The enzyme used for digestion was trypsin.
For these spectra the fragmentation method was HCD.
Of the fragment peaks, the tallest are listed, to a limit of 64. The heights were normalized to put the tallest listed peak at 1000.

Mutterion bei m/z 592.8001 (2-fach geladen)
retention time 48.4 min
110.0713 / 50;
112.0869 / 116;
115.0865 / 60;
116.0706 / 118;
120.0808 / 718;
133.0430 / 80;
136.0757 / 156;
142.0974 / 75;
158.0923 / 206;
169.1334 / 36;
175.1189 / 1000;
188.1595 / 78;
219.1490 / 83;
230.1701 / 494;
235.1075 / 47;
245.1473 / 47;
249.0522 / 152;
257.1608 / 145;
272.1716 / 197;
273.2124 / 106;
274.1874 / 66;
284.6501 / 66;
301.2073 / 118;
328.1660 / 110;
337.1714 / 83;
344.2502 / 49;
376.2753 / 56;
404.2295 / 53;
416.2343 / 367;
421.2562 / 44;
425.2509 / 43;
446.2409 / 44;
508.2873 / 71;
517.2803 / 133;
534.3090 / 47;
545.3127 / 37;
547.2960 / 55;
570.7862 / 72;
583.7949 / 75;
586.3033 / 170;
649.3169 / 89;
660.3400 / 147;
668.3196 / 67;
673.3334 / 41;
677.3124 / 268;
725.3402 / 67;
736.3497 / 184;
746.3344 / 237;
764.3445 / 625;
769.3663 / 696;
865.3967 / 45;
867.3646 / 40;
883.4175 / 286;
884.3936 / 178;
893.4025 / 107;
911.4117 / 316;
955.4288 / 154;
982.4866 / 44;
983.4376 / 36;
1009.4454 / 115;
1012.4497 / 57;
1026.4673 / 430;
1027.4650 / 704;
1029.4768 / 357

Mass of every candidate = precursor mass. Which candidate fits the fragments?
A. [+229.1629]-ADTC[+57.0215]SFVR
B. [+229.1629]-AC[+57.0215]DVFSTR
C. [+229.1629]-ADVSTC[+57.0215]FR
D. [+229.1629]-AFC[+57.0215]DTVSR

A - [+229.1629]-ADTC[+57.0215]SFVR.

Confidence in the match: firm, 99%
Peak annotations: 112.0869: Imm-R-NH3 | 120.0808: Imm-F | 133.0430: Imm-C(cam) | 158.0923: y(1)-NH3 | 175.1189: y(1) | 230.1701: cleaved tag | 235.1075: internal-SF | 257.1608: y(2)-NH3 | 273.2124: a(1) | 274.1874: y(2) | 301.2073: b(1) | 404.2295: y(3)-NH3 | 416.2343: b(2) | 421.2562: y(3) | 508.2873: y(4) | 517.2803: b(3) | 583.7949: p-H2O++ | 649.3169: a(4) | 668.3196: y(5) | 677.3124: b(4) | 736.3497: a(5) | 746.3344: b(5)-H2O | 764.3445: b(5) | 769.3663: y(6) | 867.3646: y(7)-NH3 | 883.4175: a(6) | 884.3936: y(7) | 893.4025: b(6)-H2O | 911.4117: b(6)